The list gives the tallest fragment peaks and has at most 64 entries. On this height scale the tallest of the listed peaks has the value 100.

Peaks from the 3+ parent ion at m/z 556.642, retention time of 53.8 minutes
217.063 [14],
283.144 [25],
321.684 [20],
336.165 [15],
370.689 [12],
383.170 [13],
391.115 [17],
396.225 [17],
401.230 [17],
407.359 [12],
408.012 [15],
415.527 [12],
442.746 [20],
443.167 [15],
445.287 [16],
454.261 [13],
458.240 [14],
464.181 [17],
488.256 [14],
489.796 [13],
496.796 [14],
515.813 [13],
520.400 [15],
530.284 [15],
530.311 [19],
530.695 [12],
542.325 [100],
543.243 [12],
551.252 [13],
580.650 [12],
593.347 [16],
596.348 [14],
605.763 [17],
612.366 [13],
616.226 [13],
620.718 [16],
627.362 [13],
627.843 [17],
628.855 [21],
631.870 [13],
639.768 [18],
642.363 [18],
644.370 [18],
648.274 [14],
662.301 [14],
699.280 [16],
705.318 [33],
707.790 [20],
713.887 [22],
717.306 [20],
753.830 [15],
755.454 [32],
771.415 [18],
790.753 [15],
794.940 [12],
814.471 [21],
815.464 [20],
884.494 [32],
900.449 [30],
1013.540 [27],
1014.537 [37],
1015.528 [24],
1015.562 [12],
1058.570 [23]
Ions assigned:
814.47  y7
1058.57  y9 +PM[+15.9949]
627.84  y11 2+ +PV
713.89  y13 2+ +TA
396.23  b4-H2O
Match: LQTAPVPM[+15.9949]PDLKN[+0.9840]VK
Probability correct: 30%
Not ruled out: other 70%

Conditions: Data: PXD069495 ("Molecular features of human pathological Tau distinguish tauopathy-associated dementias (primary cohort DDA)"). Taxonomy: Homo sapiens. The digesting enzyme was trypsin. What were the spectra measured on? timsTOF Pro.